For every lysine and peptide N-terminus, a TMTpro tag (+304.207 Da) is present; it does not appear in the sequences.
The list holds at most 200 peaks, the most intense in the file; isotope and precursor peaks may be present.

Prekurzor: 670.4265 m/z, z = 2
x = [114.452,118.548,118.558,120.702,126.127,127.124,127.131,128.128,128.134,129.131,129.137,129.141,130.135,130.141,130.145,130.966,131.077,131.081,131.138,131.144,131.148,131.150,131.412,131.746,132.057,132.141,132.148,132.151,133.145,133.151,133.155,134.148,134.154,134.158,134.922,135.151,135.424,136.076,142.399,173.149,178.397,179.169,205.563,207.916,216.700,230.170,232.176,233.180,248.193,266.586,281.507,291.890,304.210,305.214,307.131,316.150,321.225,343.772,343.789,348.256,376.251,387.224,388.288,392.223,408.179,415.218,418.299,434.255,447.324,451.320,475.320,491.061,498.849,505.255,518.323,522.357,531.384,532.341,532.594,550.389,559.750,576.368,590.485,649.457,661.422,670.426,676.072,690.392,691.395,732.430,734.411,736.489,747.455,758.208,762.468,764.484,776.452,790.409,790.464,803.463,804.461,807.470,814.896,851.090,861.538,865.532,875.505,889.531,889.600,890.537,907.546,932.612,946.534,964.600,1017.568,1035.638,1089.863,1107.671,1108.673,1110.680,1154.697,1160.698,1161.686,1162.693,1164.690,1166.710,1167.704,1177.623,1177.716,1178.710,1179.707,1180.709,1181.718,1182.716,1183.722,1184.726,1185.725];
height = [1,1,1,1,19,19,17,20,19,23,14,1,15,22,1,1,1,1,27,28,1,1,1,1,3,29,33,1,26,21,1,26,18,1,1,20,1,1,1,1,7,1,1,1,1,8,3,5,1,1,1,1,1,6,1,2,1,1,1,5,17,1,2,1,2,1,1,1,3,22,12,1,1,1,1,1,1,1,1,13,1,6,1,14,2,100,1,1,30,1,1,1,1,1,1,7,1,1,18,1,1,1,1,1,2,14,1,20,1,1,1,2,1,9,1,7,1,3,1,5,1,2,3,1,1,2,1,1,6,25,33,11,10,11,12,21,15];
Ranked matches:
  AVTDVVK	firm, 99%
Modifications: only the fixed ones | Elemental formula: C48[13C]14H108N10[15N]4O17 | Calculated mass: 1338.8368 Da | Mass error: +1.2 ppm | Share of listed intensity explained: 74% | Cleavages seen: 6 of 6 | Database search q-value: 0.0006 | Measured neutral mass: 1338.838 Da | Order not shown by the fragments: none
Ion assignments:
y1 +K	451.32
y2 +V	550.39
y3 +V	649.46
y4 +D	764.48
y5 +T	865.53
y6 +V	964.60
b1 +A	376.25
b2 +V	475.32
b3 +T	576.37
b4 +D	691.40
b5 +V	790.46
b6 +V	889.53
y4-NH3	747.46
a1	348.26
a2	447.32
a5	762.47
a6	861.54
parent-H2O++	661.42
parent++	670.43
int(VTD)	316.15
int(VTDV)	415.22
whole tag	305.21
tag reporter	126.13
tag reporter	127.12
tag reporter	127.13
tag reporter	128.13
tag reporter	128.13
tag reporter	129.13
tag reporter	129.14
tag reporter	129.14
tag reporter	130.14
tag reporter	130.14
tag reporter	130.15
tag reporter	131.14
tag reporter	131.14
tag reporter	131.15
tag reporter	131.15
tag reporter	132.14
tag reporter	132.15
tag reporter	132.15
tag reporter	133.15
tag reporter	133.15
tag reporter	133.16
tag reporter	134.15
tag reporter	134.15
tag reporter	134.16
tag reporter	135.15
b6 13C	890.54

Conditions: Organism(s): Saccharomyces cerevisiae. Enzymatic digestion was performed using trypsin. Fragmentation type: HCD.